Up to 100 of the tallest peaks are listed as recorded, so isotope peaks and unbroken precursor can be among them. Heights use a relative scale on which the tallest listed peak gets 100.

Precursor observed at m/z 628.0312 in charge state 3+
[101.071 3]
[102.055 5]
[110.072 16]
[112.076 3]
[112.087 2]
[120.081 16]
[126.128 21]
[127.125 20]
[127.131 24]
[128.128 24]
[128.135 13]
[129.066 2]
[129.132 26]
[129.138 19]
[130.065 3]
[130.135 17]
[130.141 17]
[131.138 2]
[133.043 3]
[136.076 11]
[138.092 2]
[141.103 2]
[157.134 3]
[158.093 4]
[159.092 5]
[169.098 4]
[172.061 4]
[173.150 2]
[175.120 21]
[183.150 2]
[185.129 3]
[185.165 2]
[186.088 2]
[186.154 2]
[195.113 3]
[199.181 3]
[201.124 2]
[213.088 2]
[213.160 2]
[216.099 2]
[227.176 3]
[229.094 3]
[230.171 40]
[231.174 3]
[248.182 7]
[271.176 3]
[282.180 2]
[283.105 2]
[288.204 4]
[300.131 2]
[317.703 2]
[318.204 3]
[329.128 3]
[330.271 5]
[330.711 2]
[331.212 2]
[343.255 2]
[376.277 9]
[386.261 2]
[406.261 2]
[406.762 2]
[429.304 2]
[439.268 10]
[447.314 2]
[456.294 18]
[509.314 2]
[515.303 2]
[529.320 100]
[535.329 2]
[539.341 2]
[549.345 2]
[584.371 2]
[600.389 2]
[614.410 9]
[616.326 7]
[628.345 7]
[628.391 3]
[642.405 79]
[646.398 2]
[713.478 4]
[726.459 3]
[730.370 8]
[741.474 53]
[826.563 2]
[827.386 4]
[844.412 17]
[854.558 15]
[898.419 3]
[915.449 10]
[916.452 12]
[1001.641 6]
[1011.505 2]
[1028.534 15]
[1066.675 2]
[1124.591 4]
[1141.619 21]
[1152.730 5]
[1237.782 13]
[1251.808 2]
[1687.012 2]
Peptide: [+229.1629]-AK[+100.0160]LVILANNC[+57.0215]PALR [probable]
Formula: C80[13C]4H145N22[15N]O23S | Calculated mass: 1881.0709 Da | Mass error: +0.5 ppm | Intensity explained: 78% | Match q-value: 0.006 | From protein: Large ribosomal subunit protein eL30 (RPL30, P62888) | Species: Homo sapiens | Observed mass: 1881.072 Da
Peak identities: 529.320 (b2), 642.405 (b3), 741.474 (b4), 230.171 (intact tag), 129.132 (reporter), 128.128 (reporter), 127.131 (reporter), 175.120 (y1), 1141.619 (y10), 126.128 (reporter), 127.125 (reporter), 129.138 (reporter), 456.294 (y4), 130.141 (reporter), 844.412 (y7), 130.135 (reporter), 854.558 (b5), 1028.534 (y9), 128.135 (reporter), 439.268 (y4-NH3), 915.449 (y8), 614.410 (a3), 730.370 (y6), 616.326 (y5), 1152.730 (b8), 713.478 (a4), 169.098 (internal PA), 827.386 (y7-NH3), 158.093 (y1-NH3), 1124.591 (y10-NH3), 288.204 (y2), 199.181 (internal IL-CO), 271.176 (y2-NH3), 231.174 (intact tag M+1), 227.176 (internal IL), 157.134 (internal LA-CO), 185.129 (internal LA), 229.094 (internal NN), 329.128 (internal C[+57.0215]PA), 898.419 (y8-NH3), 133.043 (immonium C(cam)), 282.180 (internal PAL), 185.165 (internal LV-CO), 186.088 (internal AN), 826.563 (a5), 213.160 (internal LV), 300.131 (internal ANN), 1011.505 (y9-NH3), 141.103 (internal PA-CO), 131.138 (reporter), 112.087 (immonium R-NH3)

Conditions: Taxon: Homo sapiens. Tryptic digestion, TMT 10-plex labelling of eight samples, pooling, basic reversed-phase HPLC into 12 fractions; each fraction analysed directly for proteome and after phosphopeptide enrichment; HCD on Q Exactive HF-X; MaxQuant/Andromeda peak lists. Digestion: trypsin. What were the spectra measured on? Q Exactive HF-X. These are deconvoluted peaks, so an ion of higher charge, the precursor included, can appear at its 1+ m/z.